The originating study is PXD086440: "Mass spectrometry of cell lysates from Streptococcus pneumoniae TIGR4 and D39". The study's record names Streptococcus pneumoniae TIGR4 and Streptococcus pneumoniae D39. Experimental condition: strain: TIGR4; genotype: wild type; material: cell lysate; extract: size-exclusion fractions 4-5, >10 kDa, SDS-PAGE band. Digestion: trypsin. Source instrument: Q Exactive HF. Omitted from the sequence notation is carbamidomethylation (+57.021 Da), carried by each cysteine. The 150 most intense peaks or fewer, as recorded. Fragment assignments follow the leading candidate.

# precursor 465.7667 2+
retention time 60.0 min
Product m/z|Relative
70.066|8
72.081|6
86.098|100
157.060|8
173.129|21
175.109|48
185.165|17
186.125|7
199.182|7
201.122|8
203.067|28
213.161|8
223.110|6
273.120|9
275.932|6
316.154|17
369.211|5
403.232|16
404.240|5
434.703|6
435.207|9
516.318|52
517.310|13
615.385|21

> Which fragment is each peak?
403.232 y3 | 516.318 y4 | 615.385 y5 | 203.067 b2 | 316.154 b3 | 273.120 y2-NH3 | 185.165 internal LV-CO | 213.161 internal LV | 72.081 imm(V) | 86.098 imm(L/I) | 404.240 y3 isotope

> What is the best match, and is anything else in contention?
SDLVILDR (99%)

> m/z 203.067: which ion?
At m/z 203.067: b2, corresponding to the first 2 residues (SD), charge 1+.

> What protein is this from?
UDP-N-acetylglucosamine--peptide N-acetylglucosaminyltransferase GtfA subunit (gtfA, A0A0H2URG7, Streptococcus pneumoniae), residues 213 to 220.

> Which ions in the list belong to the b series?
b2 and b3.

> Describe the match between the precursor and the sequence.
Calculation gives m/z 465.7664, hence an error of +0.7 ppm.